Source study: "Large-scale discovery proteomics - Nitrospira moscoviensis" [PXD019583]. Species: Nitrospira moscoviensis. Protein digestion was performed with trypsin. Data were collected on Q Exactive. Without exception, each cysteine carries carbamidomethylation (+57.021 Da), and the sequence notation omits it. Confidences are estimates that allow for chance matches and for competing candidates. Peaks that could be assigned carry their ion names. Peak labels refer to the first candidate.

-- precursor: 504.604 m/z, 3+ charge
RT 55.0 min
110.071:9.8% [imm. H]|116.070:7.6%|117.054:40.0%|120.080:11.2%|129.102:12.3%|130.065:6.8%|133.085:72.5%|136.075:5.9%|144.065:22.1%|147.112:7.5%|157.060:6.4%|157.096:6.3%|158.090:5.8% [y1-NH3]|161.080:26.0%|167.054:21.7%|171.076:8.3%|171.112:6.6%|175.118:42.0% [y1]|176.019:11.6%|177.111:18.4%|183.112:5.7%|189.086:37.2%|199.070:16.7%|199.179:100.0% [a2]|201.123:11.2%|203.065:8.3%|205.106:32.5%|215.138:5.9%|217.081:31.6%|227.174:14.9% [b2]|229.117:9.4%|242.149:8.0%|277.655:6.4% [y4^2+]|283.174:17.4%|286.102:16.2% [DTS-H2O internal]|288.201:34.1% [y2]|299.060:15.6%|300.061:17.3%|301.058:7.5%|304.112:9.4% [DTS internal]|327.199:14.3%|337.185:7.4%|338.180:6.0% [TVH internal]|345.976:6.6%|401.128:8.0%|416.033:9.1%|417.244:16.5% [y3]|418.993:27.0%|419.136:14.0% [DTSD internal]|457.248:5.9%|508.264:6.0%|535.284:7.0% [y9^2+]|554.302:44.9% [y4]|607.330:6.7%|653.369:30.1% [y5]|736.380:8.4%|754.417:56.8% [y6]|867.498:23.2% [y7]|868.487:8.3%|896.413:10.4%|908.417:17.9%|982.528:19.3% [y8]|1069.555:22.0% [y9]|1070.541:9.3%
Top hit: IIDTSDLTVHELR (99%)
Modified residues: none
Formula: C65H110N18O23
Monoisotopic mass: 1510.7991 Da
Matched intensity: 42%
Bonds covered: 10 of 12
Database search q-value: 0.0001
Protein match: Uncharacterized protein (NITMOv2_1240, A0A0K2G9N9)
Location: 138-150
Taxon: Nitrospira moscoviensis
Residues whose order the peaks leave open: D3-T4